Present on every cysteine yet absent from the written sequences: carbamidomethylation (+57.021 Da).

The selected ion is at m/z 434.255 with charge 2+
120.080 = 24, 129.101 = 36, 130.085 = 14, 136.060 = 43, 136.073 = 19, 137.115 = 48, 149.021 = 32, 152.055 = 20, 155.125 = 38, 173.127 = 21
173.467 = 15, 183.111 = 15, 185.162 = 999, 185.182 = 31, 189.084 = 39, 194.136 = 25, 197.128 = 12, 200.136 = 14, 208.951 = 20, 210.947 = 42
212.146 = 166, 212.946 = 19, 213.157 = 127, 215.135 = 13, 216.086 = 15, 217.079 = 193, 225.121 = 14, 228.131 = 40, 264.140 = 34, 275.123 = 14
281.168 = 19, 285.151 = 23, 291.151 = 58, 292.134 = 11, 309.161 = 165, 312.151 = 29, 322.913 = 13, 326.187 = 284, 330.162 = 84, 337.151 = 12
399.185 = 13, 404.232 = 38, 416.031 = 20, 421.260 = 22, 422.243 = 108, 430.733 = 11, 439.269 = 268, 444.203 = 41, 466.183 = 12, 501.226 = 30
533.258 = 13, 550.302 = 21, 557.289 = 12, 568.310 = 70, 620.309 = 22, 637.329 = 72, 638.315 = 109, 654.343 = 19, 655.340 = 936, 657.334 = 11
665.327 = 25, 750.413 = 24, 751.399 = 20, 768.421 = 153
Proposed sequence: VISELNGK[Label:13C(6)15N(2)]
Confidence: firm
Elemental formula: C31[13C]6H66N8[15N]2O13
Calculated mass: 866.4953 Da
Share of listed intensity explained: 84%
Bond coverage: 7 of 7
Neutral mass: 866.495 Da
Residues whose order the peaks leave open: none
Peak annotations:
137.115: y(1)-H2O
155.125: y(1)
185.162: a(2)
189.084: int(SE-CO)
194.136: y(2)-H2O
200.136: int(LN-CO)
212.146: y(2)
213.157: b(2)
217.079: int(SE)
228.131: int(LN)
285.151: int(LNG)
309.161: y(3)-NH3
312.151: int(ISE-H2O)
326.187: y(3)
330.162: int(ISE)
421.260: y(4)-H2O
422.243: y(4)-NH3
439.269: y(4)
444.203: int(SELN)
550.302: y(5)-H2O
568.310: y(5)
637.329: y(6)-H2O
638.315: y(6)-NH3
655.340: y(6)
750.413: y(7)-H2O
751.399: y(7)-NH3
768.421: y(7)

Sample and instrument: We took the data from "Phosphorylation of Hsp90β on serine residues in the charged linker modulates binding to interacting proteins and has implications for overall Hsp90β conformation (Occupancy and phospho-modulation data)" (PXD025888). Source species: Homo sapiens. Spectrometer: Orbitrap Fusion.